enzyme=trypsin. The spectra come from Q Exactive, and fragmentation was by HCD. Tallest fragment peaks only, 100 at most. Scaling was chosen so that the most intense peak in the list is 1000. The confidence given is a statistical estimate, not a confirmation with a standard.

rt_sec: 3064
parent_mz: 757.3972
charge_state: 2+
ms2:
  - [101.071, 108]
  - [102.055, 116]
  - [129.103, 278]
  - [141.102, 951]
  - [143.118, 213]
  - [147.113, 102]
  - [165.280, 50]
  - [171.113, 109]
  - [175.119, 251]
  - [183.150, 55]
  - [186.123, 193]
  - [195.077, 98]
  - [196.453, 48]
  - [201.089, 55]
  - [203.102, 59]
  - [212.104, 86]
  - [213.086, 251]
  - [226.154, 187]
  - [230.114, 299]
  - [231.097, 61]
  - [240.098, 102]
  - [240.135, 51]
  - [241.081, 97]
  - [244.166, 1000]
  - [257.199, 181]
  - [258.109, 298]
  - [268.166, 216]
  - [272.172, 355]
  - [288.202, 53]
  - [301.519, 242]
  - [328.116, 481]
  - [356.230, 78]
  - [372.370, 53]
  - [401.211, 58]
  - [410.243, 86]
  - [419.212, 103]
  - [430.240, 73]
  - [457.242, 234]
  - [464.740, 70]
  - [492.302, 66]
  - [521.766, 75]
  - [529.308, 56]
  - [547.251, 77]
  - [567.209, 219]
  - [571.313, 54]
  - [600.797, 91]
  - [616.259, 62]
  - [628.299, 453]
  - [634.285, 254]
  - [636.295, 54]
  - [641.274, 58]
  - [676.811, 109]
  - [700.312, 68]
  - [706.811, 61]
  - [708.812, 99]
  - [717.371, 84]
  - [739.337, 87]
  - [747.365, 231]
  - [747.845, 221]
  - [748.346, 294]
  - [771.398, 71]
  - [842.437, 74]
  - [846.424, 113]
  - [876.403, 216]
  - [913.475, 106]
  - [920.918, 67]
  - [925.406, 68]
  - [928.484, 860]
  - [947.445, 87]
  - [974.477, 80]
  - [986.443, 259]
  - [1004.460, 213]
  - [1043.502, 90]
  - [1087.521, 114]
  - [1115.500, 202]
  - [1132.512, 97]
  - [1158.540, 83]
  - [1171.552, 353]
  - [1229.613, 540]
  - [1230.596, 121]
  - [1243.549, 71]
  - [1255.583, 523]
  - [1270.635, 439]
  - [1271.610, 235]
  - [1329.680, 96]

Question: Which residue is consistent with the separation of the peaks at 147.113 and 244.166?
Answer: Delta = 97.053; match: proline (P) (residue mass 97.053).

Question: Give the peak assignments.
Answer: [(147.113, "y1"), (244.166, "y2"), (1087.521, "y11"), (1229.613, "y13"), (356.230, "b3"), (571.313, "b6"), (771.398, "b8"), (842.437, "b9"), (913.475, "b10"), (457.242, "b10 2+"), (521.766, "b11 2+"), (1171.552, "b12"), (1270.635, "b13"), (129.103, "y1-H2O"), (226.154, "y2-H2O"), (268.166, "b2-NH3"), (410.243, "b4-NH3"), (257.199, "a2"), (212.104, "internal-AAS-H2O"), (230.114, "internal-AAS"), (240.098, "internal-GAE-H2O"), (258.109, "internal-GAE"), (102.055, "E immonium")]

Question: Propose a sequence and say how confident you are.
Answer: K[Carbamidomethyl]VAASGAEAAEEVPK
Confidence: 0.90
Competing matches: none in contention

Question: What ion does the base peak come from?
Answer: The peak at m/z 244.166 belongs to y2, i.e. the last 2 residues (PK), charge 1+.

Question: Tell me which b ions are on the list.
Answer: b3, b6, b8, b9, b10, b11, b12 and b13.